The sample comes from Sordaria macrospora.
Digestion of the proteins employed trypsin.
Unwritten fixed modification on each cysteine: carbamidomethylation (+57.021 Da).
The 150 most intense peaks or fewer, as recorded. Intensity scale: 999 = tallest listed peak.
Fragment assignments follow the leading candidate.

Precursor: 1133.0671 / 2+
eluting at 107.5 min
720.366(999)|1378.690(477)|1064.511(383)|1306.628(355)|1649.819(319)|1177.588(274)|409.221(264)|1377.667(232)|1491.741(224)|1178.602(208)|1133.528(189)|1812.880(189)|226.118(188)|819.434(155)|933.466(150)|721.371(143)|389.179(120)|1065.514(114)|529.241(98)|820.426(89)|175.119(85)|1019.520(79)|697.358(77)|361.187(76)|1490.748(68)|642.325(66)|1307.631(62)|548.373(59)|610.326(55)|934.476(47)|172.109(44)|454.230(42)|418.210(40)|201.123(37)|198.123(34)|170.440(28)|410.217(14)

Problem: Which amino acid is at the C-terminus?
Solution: R = arginine.

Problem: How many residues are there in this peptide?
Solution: 21 residues long.

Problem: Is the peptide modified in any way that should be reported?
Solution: No, there is none to report.

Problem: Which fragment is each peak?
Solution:
mz,ion
175.119,y1
201.123,a2
226.118,internal-PGA
389.179,internal-PGAY
409.221,y3
454.230,b5
720.366,y6
721.371,y6+i
819.434,y7
933.466,y8
934.476,y8+i
1064.511,y9
1065.514,y9+i
1177.588,y10
1306.628,y11
1307.631,y11+i
1377.667,y12
1490.748,y13

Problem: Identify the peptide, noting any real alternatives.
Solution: {"DIPGAYGTLAELMNVPVDAYR": "99%"}

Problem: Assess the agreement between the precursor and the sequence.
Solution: Theoretical m/z 1133.0646; mass error +2.2 ppm.

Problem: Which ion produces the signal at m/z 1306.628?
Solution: The peak at m/z 1306.628 belongs to y11, i.e. the last 11 residues (ELMNVPVDAYR), charge 1+.

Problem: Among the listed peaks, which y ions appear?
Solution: y1, y3, y6, y7, y8, y9, y10, y11, y12 and y13.

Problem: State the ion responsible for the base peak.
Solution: m/z 720.366 is labelled y6, which refers to the last 6 residues (PVDAYR), charge 1+.